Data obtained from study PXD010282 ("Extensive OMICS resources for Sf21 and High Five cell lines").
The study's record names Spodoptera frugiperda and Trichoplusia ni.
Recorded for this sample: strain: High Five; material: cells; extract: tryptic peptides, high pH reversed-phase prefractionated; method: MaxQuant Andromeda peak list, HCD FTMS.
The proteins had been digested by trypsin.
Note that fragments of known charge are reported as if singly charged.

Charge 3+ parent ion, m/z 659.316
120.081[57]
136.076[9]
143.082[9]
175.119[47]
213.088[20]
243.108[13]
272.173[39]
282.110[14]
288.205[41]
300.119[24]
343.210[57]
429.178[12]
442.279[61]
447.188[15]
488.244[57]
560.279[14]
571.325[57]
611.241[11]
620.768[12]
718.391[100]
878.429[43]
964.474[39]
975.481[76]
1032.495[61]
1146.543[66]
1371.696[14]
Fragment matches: y1 +R at 175.119, y2 +P at 272.173, y3 +A at 343.210, y4 +V at 442.279, y5 +E at 571.325, y6 +F at 718.391, y7 +C(+57.02) at 878.429, y8 +P at 975.481, y8++ at 488.244, y9 +G at 1032.495, y10 +N at 1146.543, b2 +AA at 143.082, PD internal at 213.088, QN internal at 243.108, PDS-H2O internal at 282.110, PDS internal at 300.119, PDSF internal at 447.188, imm(F) at 120.081
Ranked matches: {"AAPDSFLQNGPC(+57.02)FEVAPR": "near certain"}
Molecular formula: C87H130N24O27S
Theoretical neutral mass: 1974.9258 Da
Backbone bonds with an ion: 11 of 17
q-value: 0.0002
Observed mass: 1974.926 Da